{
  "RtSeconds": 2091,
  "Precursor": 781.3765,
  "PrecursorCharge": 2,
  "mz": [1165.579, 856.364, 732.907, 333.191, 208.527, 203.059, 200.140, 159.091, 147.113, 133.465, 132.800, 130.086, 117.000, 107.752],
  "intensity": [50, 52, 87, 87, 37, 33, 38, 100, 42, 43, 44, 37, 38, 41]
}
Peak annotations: 147.113 -> y1; 333.191 -> y2; 856.364 -> b7; 130.086 -> y1-NH3; 200.140 -> a2; 159.091 -> W immonium
First choice: NLQSHM(+15.99)EPYLWK 90%
Mods: oxidation on M6; Monoisotopic mass: 1560.7395 Da; Precursor error: -0.7 ppm; Intensity explained: 49%; Cleavages seen: 3 of 11; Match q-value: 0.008; Protein: Small ribosomal subunit protein uS2 (RPS0, A0A1L9UW38); Species: Aspergillus brasiliensis

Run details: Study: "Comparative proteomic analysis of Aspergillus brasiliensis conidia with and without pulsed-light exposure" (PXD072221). The biological source of the sample is Aspergillus brasiliensis CBS 101740. Shotgun proteomics compared Aspergillus brasiliensis conidia exposed to a high-fluence pulsed-light treatment (xenon lamp) with untreated conidia, to assess molecular alterations such as oxidative damage. Four biological replicates per condition, label-free. Digestion: trypsin. The data come from Q Exactive HF.